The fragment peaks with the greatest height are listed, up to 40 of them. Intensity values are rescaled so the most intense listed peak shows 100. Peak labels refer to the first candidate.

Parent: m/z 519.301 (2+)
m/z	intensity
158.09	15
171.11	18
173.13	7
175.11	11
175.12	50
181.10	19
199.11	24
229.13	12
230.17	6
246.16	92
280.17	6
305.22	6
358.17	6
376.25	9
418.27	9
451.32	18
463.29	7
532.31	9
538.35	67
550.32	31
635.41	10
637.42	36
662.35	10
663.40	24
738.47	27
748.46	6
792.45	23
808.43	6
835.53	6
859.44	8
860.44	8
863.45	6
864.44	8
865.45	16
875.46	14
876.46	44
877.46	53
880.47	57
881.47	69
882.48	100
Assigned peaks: 158.09 y1-NH3; 175.12 y1; 229.13 y2-NH3; 246.16 y2; 305.22 whole tag; 358.17 y3-NH3; 376.25 b1; 463.29 b2; 532.31 b3-H2O; 550.32 b3; 635.41 a4; 662.35 y6; 663.40 b4; 792.45 b5
ID: [TMTpro]-ASSIEAR
How sure: 99%
Alternatives: n/a
Mods: a TMTpro tag on the N-terminus
From protein: Endoplasmic reticulum resident protein 29 (Erp29, P57759)
Residues: 173-179
Organism: Mus musculus
Precursor neutral mass: 1036.587 Da

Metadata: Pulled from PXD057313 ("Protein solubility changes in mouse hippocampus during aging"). Sampled organism(s): Mus musculus. Recorded for this sample: run type: fraction series; material: hippocampus; fraction: 27. Proteins were proteolysed with trypsin. Fragment spectra were generated by HCD and measured on Orbitrap Exploris 480.